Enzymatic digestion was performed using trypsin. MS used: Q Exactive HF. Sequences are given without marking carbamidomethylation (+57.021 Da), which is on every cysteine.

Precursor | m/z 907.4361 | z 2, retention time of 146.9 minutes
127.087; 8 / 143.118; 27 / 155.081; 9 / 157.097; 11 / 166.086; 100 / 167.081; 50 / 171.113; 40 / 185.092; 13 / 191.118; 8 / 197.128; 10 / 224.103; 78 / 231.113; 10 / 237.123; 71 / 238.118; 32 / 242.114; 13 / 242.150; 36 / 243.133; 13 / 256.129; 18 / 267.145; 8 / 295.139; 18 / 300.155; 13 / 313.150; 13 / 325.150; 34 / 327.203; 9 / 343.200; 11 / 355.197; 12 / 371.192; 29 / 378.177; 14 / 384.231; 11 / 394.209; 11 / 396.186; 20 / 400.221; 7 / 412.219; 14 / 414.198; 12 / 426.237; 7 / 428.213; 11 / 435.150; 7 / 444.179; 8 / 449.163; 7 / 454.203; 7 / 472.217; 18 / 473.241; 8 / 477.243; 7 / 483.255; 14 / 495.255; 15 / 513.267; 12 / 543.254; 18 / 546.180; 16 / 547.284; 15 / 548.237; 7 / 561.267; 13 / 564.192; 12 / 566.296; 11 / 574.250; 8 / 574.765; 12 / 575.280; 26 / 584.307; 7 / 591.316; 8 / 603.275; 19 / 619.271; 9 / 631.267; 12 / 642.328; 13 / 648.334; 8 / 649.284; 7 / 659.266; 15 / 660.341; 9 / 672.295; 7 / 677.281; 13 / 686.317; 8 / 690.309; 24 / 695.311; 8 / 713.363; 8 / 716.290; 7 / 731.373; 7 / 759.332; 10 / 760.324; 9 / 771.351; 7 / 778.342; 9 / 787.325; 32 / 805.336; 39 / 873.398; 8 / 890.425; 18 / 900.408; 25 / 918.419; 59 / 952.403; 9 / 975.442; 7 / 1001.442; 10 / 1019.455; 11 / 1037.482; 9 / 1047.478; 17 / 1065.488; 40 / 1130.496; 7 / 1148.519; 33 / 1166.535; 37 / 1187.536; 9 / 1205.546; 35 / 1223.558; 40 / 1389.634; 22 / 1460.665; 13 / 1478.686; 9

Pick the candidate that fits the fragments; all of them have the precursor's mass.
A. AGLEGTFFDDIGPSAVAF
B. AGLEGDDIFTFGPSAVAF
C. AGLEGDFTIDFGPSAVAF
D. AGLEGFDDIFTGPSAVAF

Candidate D. Matched b and y fragment ions: 10 for A, 13 for B, 12 for C and 15 for D.

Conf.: very strong, 99%
Fragment annotation: 127.087 [int(GP-CO)], 143.118 [int(GL-CO)], 155.081 [int(GP)], 157.097 [int(PS-CO)], 166.086 [y1], 167.081 [int(PS-H2O)], 171.113 [int(GL)], 185.092 [int(PS)], 224.103 [int(GPS-H2O)], 237.123 [y2], 238.118 [int(TGP-H2O)], 242.114 [int(GPS)], 242.150 [b3], 243.133 [int(LE)], 256.129 [int(TGP)], 300.155 [int(GLE)], 313.150 [int(GPSA)], 343.200 [a4], 355.197 [int(PSAV)], 371.192 [b4], 400.221 [a5], 426.237 [int(PSAVA)], 428.213 [b5], 435.150 [int(GFDD)], 449.163 [int(EGFD)], 547.284 [a6], 575.280 [b6], 591.316 [y6], 648.334 [y7], 672.295 [b7-H2O], 690.309 [b7], 731.373 [y8-H2O], 787.325 [b8-H2O], 805.336 [b8], 890.425 [a9], 900.408 [b9-H2O], 918.419 [b9], 1047.478 [b10-H2O], 1065.488 [b10], 1148.519 [b11-H2O], 1166.535 [b11], 1205.546 [b12-H2O], 1223.558 [b12], 1389.634 [b14-H2O], 1460.665 [b15-H2O], 1478.686 [b15]